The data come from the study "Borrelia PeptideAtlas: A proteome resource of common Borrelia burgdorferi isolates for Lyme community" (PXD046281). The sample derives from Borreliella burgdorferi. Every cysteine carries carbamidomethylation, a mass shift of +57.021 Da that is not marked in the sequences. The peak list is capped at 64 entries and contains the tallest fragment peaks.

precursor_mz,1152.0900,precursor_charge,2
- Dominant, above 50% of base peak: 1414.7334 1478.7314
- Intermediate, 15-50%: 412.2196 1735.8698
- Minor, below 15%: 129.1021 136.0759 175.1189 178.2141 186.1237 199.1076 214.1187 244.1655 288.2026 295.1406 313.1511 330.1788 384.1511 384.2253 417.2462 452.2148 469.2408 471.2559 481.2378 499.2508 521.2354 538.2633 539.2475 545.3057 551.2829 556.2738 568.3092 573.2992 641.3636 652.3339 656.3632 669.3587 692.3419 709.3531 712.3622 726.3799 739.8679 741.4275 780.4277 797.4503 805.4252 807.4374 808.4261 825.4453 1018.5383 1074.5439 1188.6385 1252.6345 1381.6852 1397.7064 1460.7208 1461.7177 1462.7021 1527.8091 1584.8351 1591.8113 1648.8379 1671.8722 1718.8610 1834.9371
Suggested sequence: GVPTNVSGIPESFNVLM[Oxidation]QELR
ID confidence: firm
Also possible: nothing close
Mods: oxidation on M17
Chemical formula: C100H163N27O33S
Precursor error: +1.2 ppm
Intensity explained: 82%
Precursor neutral mass: 2302.165 Da
Fragment annotation:
* 129.1021 = a2
* 175.1189 = y1
* 186.1237 = int NV-CO
* 199.1076 = int PT
* 214.1187 = int NV
* 288.2026 = y2
* 295.1406 = int PTN-H2O
* 313.1511 = int PTN
* 412.2196 = int VPTN
* 417.2462 = y3
* 452.2148 = b5-NH3
* 469.2408 = b5
* 499.2508 = int PTNVS
* 545.3057 = y4
* 551.2829 = b6-NH3
* 556.2738 = int PTNVSG
* 568.3092 = b6
* 692.3419 = y5
* 712.3622 = b8
* 739.8679 = y12 2+
* 741.4275 = y6-CH4SO
* 797.4503 = a9
* 805.4252 = y6
* 807.4374 = b9-H2O
* 808.4261 = b9-NH3
* 825.4453 = b9
* 1018.5383 = y8
* 1188.6385 = y10-CH4SO
* 1252.6345 = y10
* 1381.6852 = y11
* 1414.7334 = y12-CH4SO
* 1460.7208 = y12-H2O
* 1461.7177 = y12-NH3
* 1462.7021 = y12-NH3 isotope
* 1478.7314 = y12
* 1527.8091 = y13-CH4SO
* 1584.8351 = y14-CH4SO
* 1591.8113 = y13
* 1648.8379 = y14
* 1671.8722 = y15-CH4SO
* 1735.8698 = y15
* 1834.9371 = y16